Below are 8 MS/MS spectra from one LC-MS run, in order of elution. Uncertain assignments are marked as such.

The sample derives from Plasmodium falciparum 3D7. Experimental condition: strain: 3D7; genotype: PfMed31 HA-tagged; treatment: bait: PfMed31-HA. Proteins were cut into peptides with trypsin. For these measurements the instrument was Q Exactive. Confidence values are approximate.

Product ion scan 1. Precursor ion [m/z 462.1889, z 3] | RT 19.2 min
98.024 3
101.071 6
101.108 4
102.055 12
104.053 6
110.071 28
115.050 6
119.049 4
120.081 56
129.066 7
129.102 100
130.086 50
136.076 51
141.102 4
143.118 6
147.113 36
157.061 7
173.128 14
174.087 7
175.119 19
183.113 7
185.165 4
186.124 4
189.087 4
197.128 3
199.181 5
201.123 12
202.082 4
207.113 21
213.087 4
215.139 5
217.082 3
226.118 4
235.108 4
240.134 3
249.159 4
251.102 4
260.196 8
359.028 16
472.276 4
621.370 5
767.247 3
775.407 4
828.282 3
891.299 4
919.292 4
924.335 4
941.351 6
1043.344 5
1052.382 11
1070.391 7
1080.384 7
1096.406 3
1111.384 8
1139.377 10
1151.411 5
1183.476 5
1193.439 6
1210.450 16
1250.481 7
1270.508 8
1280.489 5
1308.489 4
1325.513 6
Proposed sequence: NSLENYC[Carbamidomethyl]YGVK plus a calcium ion in place of two protons (+37.947 Da), site not determined (very likely)
Explained peaks: 101.108 immonium K; 129.102 y1-18; 130.086 y1-17; 136.076 immonium Y; 147.113 y1; 174.087 a2; 202.082 b2; 891.299 a7; 919.292 b7; 1052.382 y8-18; 1070.391 y8; 1111.384 a9; 1139.377 b9; 1183.476 y9; 1270.508 y10

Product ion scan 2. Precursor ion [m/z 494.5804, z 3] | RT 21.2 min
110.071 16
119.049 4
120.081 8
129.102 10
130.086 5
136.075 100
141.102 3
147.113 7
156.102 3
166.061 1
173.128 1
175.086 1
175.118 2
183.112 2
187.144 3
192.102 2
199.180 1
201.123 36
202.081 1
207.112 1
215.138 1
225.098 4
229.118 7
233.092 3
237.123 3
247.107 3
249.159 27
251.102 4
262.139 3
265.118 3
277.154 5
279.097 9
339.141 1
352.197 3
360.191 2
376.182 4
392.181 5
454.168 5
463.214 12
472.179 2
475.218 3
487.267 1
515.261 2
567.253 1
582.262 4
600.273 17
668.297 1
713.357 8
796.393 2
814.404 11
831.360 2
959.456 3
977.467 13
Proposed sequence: no confident match

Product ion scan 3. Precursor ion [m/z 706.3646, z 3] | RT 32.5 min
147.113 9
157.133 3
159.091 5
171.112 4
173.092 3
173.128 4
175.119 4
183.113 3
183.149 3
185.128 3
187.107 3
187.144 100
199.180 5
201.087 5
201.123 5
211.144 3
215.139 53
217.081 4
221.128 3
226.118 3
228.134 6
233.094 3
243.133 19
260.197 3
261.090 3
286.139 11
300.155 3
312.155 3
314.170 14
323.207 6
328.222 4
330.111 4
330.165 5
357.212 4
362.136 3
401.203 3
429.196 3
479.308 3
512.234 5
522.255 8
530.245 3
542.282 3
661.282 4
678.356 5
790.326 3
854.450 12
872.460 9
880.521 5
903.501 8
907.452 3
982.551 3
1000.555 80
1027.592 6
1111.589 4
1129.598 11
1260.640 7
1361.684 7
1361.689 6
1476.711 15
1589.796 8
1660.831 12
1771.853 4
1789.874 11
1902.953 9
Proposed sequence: TLIEALDTMEPPKRPYDK (very likely)
Cleavages seen: 13 of 17 | Order not shown by the fragments: T1-L2, P12-K13, P15-D17
Explained peaks: 147.113 y1; 157.133 int. AL-28; 173.092 int. EA-28; 185.128 int. AL; 187.144 a2; 201.087 int. EA; 215.139 b2; 217.081 int. DT; 233.094 int. TM; 243.133 int. IE; 261.090 int. ME; 300.155 int. ALD; 312.155 int. LDT-18; 314.170 int. IEA; 323.207 int. PPK; 328.222 b3; 330.165 int. LDT; 362.136 int. TME; 401.203 int. ALDT; 429.196 int. EALD; 479.308 int. PPKR; 522.255 y4; 678.356 y5; 903.501 y7; 982.551 y8-18; 1000.555 y8; 1111.589 y9-18; 1129.598 y9; 1260.640 y10; 1361.689 y11; 1476.711 y12; 1589.796 y13; 1660.831 y14; 1771.853 y15-18; 1789.874 y15; 1902.953 y16

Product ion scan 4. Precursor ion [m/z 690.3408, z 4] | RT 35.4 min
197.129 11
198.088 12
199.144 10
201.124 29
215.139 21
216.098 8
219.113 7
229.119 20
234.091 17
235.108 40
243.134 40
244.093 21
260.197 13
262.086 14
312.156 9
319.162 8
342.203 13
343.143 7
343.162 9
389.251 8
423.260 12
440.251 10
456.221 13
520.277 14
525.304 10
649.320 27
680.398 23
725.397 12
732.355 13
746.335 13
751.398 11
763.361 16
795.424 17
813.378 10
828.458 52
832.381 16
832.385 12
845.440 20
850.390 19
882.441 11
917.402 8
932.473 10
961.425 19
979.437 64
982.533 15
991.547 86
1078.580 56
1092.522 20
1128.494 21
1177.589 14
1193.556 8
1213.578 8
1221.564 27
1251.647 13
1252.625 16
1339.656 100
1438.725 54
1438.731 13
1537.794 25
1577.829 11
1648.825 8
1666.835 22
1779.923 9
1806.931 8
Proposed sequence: KYDLENSELEVVSC[Propionamide]SPVDKEYIK (very likely)
Cleavages seen: 16 of 22 | Order not shown by the fragments: K1-L4, P16-V17, K19-E20, I22-K23
Explained peaks: 197.129 int. PV; 199.144 int. VV; 201.124 int. DL-28; 215.139 int. LE-28; 216.098 int. EN-28; 229.119 int. DL; 234.091 int. SC[Propionamide]-28; 243.134 int. LE; 244.093 int. EN; 260.197 y2; 262.086 int. SC[Propionamide]; 312.156 int. PVD; 342.203 int. LEV; 423.260 y3; 440.251 int. PVDK; 520.277 b4; 649.320 b5; 680.398 y5; 732.355 int. PVDKEY; 746.335 b6-17; 763.361 b6; 795.424 y6; 832.381 b14-17(2+); 832.385 b7-18; 850.390 b7; 961.425 b8-18; 979.437 b8; 991.547 y8; 1078.580 y9; 1092.522 b9; 1221.564 b10; 1252.625 y10; 1339.656 y11; 1438.725 y12; 1537.794 y13; 1648.825 y14-18; 1666.835 y14; 1779.923 y15

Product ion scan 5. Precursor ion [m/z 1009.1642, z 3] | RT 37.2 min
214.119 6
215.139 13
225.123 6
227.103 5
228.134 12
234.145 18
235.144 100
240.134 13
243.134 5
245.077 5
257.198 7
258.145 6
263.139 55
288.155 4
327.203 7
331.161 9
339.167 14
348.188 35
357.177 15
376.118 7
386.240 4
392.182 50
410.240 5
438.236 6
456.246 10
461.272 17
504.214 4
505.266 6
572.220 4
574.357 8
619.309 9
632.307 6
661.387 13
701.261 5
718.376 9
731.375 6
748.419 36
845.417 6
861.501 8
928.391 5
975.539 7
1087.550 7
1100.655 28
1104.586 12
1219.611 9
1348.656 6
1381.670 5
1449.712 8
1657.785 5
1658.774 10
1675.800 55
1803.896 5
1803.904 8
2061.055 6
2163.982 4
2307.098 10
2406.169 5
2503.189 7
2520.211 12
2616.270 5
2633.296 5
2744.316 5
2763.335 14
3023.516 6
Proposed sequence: YVELNVMDEKKPETEDENISSLINSK selected as M+1 (near certain)
Cleavages seen: 19 of 25 | Order not shown by the fragments: Y1-V2, M7-K10, P12-E13, S25-K26
Explained peaks: 214.119 int. NV; 215.139 int. EL-28; 225.123 int. EL-18; 227.103 int. PE; 228.134 int. LN; 234.145 y2; 235.144 a2; 240.134 int. EK-18; 243.134 int. EL; 245.077 int. DE; 257.198 int. KK; 258.145 int. EK; 263.139 b2; 288.155 int. ISS; 327.203 int. LNV; 331.161 y3-17; 339.167 int. ELN-18; 348.188 y3; 357.177 int. ELN; 376.118 int. MDE; 386.240 int. EKK; 392.182 b3; 456.246 int. VELN; 461.272 y4; 504.214 int. MDEK; 505.266 b4; 572.220 int. PETED; 574.357 y5; 619.309 b5; 661.387 y6; 701.261 int. PETEDE; 718.376 b6; 748.419 y7; 861.501 y8; 975.539 y9; 1104.586 y10; 1219.611 y11; 1348.656 y12; 1381.670 y24(2+); 1449.712 y13; 1657.785 y15-18; 1658.774 y15-17; 1675.800 y15; 1803.896 y16; 2163.982 b18; 2307.098 y20; 2406.169 y21; 2503.189 y22-17; 2520.211 y22; 2616.270 y23-17; 2633.296 y23; 2744.316 y24-18

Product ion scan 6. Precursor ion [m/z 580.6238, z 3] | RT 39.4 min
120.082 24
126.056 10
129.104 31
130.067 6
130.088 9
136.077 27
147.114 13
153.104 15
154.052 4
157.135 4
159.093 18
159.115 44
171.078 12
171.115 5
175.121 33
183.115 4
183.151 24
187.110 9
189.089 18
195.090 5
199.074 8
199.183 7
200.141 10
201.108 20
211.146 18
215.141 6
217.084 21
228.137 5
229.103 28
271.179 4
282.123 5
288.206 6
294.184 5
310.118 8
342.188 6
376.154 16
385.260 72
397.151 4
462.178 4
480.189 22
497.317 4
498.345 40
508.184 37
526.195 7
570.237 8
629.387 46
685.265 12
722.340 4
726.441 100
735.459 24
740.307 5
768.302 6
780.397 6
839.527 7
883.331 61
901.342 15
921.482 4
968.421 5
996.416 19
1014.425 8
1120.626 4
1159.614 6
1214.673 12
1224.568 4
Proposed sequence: ESN[Deamidated]GHPYDIPMIPLR (very likely)
Cleavages seen: 9 of 14 | Order not shown by the fragments: E1-S2, N3-H5, P6-D8
Explained peaks: 136.077 immonium Y; 175.121 y1; 183.151 int. IP-28; 189.089 a2; 195.090 int. GH; 199.074 b2-18; 201.108 int. PM-28; 211.146 int. IP; 217.084 b2; 229.103 int. PM; 271.179 y2-17; 288.206 y2; 310.118 int. N[Deamidated]GH; 342.188 int. IPM; 376.154 int. PYD; 385.260 y3; 397.151 int. SN[Deamidated]GH; 498.345 y4; 508.184 b5-18; 526.195 b5; 629.387 y5; 726.441 y6; 768.302 b7-18; 839.527 y7; 883.331 b8-18; 901.342 b8; 996.416 b9-18; 1014.425 b9; 1214.673 y10

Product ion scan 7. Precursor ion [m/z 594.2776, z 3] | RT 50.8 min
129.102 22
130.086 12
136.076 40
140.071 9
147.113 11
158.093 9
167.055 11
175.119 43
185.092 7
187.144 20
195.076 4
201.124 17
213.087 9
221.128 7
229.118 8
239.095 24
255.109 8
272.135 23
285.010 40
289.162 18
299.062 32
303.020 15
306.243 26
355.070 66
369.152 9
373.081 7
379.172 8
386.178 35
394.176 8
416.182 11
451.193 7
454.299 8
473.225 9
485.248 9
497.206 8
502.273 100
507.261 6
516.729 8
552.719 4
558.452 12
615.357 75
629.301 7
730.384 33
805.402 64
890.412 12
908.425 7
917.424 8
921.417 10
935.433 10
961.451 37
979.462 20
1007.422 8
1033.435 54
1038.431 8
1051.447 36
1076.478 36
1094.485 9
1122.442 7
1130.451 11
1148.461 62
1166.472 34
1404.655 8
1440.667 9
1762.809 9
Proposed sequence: ETFFLLFDDIVNNR, carrying a calcium ion in place of two protons (+37.947 Da) at an undetermined site (toss-up)
Explained peaks: 158.093 y1-17; 175.119 y1; 201.124 int. DI-28; 213.087 b2-18; 229.118 int. DI; 272.135 y2-17; 289.162 y2; 386.178 y3-17; 485.248 y4-17; 502.273 y4; 615.357 y5; 730.384 y6; 1033.435 b8-18; 1051.447 b8; 1148.461 b9-18; 1166.472 b9

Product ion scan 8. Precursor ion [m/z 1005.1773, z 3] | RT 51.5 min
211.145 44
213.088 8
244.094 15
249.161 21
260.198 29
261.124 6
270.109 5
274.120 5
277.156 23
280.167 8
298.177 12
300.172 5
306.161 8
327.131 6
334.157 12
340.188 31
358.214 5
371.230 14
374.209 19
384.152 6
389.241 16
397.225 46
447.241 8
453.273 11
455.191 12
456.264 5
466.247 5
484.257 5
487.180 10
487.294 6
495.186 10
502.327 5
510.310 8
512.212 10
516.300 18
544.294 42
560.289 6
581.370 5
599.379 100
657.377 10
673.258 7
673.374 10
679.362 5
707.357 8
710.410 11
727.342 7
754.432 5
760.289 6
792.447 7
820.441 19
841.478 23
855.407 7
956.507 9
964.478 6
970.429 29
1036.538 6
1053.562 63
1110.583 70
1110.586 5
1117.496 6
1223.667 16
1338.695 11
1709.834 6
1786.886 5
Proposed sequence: IYPIWFPLSWGGEQDLGPDNQPLELK selected as M+1 (near certain)
Cleavages seen: 16 of 25 | Order not shown by the fragments: I1-Y2, P7-W10, G11-Q14, N20-Q21, L25-K26
Explained peaks: 211.145 int. PI; 213.088 int. PD; 244.094 int. QD; 249.161 a2; 260.198 y2; 261.124 int. YP; 270.109 int. GPD; 274.120 int. SW; 277.156 b2; 280.167 int. PLS-18; 298.177 int. PLS; 300.172 int. IW; 306.161 int. WF-28; 327.131 int. PDN; 334.157 int. WF; 340.188 int. PLE; 358.214 int. FPL; 371.230 y3-18; 374.209 b3; 384.152 int. GPDN; 389.241 y3; 397.225 int. PIW; 447.241 int. IWF; 453.273 int. PLEL; 455.191 int. PDNQ; 484.257 int. PLSW; 487.294 b4; 502.327 y4; 544.294 int. PIWF; 560.289 int. YPIW; 581.370 y5-18; 599.379 y5; 673.374 b5; 710.410 y6-17; 754.432 int. PIWFPL; 792.447 a6; 820.441 b6; 841.478 y7; 956.507 y8; 1036.538 y9-17; 1053.562 y9; 1110.583 y10; 1223.667 y11; 1338.695 y12; 1709.834 y16